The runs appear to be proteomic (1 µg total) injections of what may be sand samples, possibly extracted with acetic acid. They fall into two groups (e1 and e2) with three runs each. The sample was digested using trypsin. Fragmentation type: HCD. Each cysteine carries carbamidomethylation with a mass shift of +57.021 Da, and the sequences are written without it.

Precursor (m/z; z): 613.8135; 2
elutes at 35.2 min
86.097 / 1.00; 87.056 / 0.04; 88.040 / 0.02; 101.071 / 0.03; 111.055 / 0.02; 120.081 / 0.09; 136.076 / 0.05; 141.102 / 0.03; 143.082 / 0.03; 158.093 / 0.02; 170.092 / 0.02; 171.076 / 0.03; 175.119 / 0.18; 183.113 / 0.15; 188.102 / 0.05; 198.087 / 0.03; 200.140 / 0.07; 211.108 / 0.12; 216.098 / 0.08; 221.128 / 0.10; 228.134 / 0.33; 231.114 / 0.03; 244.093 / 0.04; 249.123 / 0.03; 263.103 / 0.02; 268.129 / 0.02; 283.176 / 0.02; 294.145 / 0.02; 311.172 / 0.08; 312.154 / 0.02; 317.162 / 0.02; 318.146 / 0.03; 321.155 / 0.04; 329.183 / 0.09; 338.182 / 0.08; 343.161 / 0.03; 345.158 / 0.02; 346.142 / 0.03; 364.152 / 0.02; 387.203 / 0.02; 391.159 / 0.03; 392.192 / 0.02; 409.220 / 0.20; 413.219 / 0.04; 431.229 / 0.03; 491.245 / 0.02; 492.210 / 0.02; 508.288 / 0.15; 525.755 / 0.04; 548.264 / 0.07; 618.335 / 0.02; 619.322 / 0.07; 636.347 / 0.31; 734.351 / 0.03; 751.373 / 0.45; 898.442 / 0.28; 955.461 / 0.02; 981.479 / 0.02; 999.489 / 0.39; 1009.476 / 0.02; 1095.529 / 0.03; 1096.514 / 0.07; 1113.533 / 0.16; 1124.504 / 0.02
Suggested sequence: INTFDQVAYR (confidence 0.99)
Modifications: none | Error: +2.7 ppm | Matched intensity: 89% | Bonds covered: 9 of 9 | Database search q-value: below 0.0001 | Precursor neutral mass: 1225.612 Da
Fragment assignments: immonium L/I = 86.10; immonium N = 87.06; immonium D = 88.04; immonium Q = 101.07; immonium F = 120.08; immonium Y = 136.08; y1-NH3+ = 158.09; y1+ = 175.12; int NT-CO = 188.10; int NT-H2O = 198.09; a2+ = 200.14; b2-NH3+ = 211.11; int NT = 216.10; int TF-CO = 221.13; b2+ = 228.13; int TF-H2O = 231.11; int DQ = 244.09; int TF = 249.12; int FD = 263.10; b3-H2O+ = 311.17; b3-NH3+ = 312.15; y2-NH3+ = 321.16; b3+ = 329.18; y2+ = 338.18; int DQV = 343.16; int TFD-H2O = 346.14; int TFD = 364.15; int FDQ = 391.16; y3-NH3+ = 392.19; y3+ = 409.22; y8-H2O++ = 491.25; int TFDQ = 492.21; y4+ = 508.29; y9-H2O++ = 548.26; y5-NH3+ = 619.32; y5+ = 636.35; y6-NH3+ = 734.35; y6+ = 751.37; y7+ = 898.44; y8-H2O+ = 981.48; y8+ = 999.49; y9-H2O+ = 1095.53; y9-NH3+ = 1096.51; y9+ = 1113.53